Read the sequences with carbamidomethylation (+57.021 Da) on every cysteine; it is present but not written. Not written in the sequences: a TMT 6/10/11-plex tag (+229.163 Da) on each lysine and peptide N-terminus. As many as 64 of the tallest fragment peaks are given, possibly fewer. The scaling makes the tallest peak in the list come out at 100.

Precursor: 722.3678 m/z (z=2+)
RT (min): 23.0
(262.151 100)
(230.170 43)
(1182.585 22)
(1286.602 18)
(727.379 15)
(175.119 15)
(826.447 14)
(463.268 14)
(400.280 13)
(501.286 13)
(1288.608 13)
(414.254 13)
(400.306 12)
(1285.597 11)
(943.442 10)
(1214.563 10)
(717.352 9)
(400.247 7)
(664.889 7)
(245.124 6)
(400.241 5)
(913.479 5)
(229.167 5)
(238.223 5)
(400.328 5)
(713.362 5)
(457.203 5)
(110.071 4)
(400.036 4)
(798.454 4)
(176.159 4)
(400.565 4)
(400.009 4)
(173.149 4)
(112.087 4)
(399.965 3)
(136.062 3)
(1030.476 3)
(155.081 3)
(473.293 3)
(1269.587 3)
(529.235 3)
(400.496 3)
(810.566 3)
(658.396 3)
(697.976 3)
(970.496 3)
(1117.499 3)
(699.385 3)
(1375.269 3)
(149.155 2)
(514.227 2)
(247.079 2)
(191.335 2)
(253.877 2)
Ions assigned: 175.119 y1, 262.151 y2, 717.352 y7, 943.442 y9, 1030.476 y10, 1117.499 y11, 414.254 b2, 501.286 b3, 727.379 b5, 826.447 b6, 913.479 b7, 970.496 b8, 1182.585 b10, 245.124 y2-NH3, 457.203 y4-NH3, 514.227 y5-NH3, 473.293 a3, 699.385 a5, 798.454 a6, 713.362 precursor-H2O(2+), 155.081 internal-GP, 112.087 immonium R-NH3, 230.170 tag ion
Potential peptides: {"PSSPEVSGPDSR": 0.99}
Chemical formula: C57[13C]4H99N16[15N]O23 | Cleavages seen: 9 of 11 | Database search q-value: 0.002 | Source protein: Tyrosine-protein phosphatase non-receptor type substrate 1 (Sirpa, P97710) | Position in protein: 150-161 | Observed mass: 1442.721 Da | Order not fixed by the main ion series: P4-E5, P9-D10

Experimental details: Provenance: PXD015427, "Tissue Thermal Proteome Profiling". organism=Rattus norvegicus. Peptides were produced with trypsin as the protease. The spectra come from Q Exactive, and fragmentation was by HCD.